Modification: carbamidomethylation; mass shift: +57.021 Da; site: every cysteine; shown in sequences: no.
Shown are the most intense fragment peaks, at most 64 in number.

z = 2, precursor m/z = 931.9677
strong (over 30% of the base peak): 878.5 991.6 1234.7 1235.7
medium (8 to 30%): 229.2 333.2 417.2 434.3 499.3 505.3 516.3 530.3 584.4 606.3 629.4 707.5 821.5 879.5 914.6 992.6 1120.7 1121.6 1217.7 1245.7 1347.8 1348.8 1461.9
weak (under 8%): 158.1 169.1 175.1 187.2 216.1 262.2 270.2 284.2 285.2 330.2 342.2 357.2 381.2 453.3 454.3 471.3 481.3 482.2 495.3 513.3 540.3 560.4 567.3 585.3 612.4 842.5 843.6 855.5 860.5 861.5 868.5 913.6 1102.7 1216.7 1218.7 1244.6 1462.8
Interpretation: VSTNNINELGNTTATASR 0.99
Modifications: none
Formula: C74H127N25O31
Calculated mass: 1861.9130 Da
Precursor error: +4.2 ppm
Share of listed intensity explained: 78%
From protein: Uncharacterized protein (Tb09.211.2010, Q38DV3)
Location: 145-162
Organism: Trypanosoma brucei
Precursor neutral mass: 1861.921 Da
Labelled peaks:
- 175.1: y1
- 262.2: y2
- 333.2: y3
- 434.3: y4
- 505.3: y5
- 606.3: y6
- 707.5: y7
- 821.5: y8
- 878.5: y9
- 991.6: y10
- 1120.7: y11
- 1234.7: y12
- 1347.8: y13
- 1461.9: y14
- 187.2: b2
- 516.3: b5
- 629.4: b6
- 158.1: y1-NH3
- 417.2: y4-NH3
- 860.5: y9-H2O
- 861.5: y9-NH3
- 1102.7: y11-H2O
- 1216.7: y12-H2O
- 1217.7: y12-NH3
- 169.1: b2-H2O
- 270.2: b3-H2O
- 499.3: b5-NH3
- 612.4: b6-NH3
- 855.5: b8-NH3
- 879.5: y9 isotope
- 992.6: y10 isotope
- 1121.6: y11 isotope
- 1218.7: y12-NH3 isotope
- 1235.7: y12 isotope
- 1348.8: y13 isotope
- 1462.8: y14 isotope

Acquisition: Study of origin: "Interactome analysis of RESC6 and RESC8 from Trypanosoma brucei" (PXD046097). Species of origin: Trypanosoma brucei. Recorded for this sample: strain: procyclic form 29-13; material: mitochondrial extract; extract: streptavidin pulldown of biotinylated proteins; genotype: RESC6-TurboID, RESC14 RNAi. Protein cleavage by trypsin. Instrument: Orbitrap Fusion Lumos, HCD. Fragment tolerance: 0.5 m/z.